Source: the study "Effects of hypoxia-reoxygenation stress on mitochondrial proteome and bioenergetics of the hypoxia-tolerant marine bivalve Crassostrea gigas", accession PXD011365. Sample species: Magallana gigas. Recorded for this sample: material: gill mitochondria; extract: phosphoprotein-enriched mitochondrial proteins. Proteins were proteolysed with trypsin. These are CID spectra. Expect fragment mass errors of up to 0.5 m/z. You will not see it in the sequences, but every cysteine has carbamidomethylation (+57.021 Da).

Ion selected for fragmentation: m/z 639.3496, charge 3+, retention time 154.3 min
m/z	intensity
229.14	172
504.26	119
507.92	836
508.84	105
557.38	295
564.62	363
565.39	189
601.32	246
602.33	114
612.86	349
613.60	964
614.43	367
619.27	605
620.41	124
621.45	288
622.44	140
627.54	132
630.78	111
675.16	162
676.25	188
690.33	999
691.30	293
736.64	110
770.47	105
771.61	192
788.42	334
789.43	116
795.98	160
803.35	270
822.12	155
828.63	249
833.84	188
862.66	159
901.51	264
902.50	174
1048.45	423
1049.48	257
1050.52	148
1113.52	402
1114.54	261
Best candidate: LFIATELPDLIADETVR
Match confidence: very strong
PTMs: none; Molecular formula: C87H142N20O28; Error: -1.7 ppm; Matched intensity: 61%; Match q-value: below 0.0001; Neutral mass: 1915.027 Da; Residues the ladder does not order: L1-F2, I3-A4, T5-E6, P8-L10, V16-R17
Interpreted peaks: 504.26 (y4) | 557.38 (b10²⁺) | 564.62 (y10²⁺) | 601.32 (y5-H2O) | 602.33 (y5-H2O iso1) | 613.60 (b11²⁺) | 619.27 (y5) | 620.41 (y5 iso1) | 621.45 (y11²⁺) | 690.33 (y6) | 691.30 (y6 iso1) | 736.64 (y13²⁺) | 770.47 (b7-H2O) | 771.61 (b14²⁺) | 788.42 (b7) | 789.43 (b7 iso1) | 803.35 (y7) | 822.12 (b15²⁺) | 828.63 (y15²⁺) | 862.66 (b16-H2O²⁺) | 1113.52 (b10) | 1114.54 (b10 iso1)